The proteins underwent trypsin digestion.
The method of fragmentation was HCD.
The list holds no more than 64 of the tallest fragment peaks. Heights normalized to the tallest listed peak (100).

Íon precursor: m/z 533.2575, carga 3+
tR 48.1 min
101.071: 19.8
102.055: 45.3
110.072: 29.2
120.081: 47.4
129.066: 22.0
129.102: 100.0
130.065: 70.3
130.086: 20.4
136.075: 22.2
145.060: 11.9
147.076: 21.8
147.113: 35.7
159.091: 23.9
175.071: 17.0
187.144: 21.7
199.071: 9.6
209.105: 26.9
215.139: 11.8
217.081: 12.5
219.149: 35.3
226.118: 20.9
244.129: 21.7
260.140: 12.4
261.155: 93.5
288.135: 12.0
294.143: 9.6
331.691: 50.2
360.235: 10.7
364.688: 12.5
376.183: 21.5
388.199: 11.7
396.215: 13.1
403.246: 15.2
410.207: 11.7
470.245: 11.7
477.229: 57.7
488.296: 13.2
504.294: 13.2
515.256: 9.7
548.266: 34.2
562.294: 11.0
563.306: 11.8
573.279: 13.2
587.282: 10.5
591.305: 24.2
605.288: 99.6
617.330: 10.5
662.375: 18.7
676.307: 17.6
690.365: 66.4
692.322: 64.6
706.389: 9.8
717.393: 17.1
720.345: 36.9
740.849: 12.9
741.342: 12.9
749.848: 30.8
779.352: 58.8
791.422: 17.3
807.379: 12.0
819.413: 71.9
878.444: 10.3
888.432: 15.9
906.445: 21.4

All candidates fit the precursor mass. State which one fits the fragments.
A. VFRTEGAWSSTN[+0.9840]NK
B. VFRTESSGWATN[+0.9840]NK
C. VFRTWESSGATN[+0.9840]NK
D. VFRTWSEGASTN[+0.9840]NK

Candidate C.

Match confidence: good
Identified fragments: 101.071 internal GA-CO; 102.055 Imm-E; 120.081 Imm-F; 129.066 internal GA; 129.102 y1-H2O; 130.086 y1-NH3; 145.060 internal SG; 147.076 internal SS-CO; 147.113 y1; 159.091 Imm-W; 175.071 internal SS; 199.071 internal ES-H2O; 217.081 internal ES; 219.149 a2; 244.129 y2-NH3; 260.140 internal TW-CO; 261.155 y2; 288.135 internal TW; 294.143 y6-H2O²⁺; 376.183 y3; 403.246 b3; 410.207 b6²⁺; 477.229 y4; 504.294 b4; 548.266 y5; 573.279 internal RTWE; 587.282 y6-H2O; 591.305 internal FRTW; 605.288 y6; 662.375 a5; 676.307 y12²⁺; 690.365 b5; 692.322 y7; 740.849 y13-H2O²⁺; 749.848 y13²⁺; 779.352 y8; 791.422 a6; 819.413 b6; 878.444 a7; 888.432 b7-H2O; 906.445 b7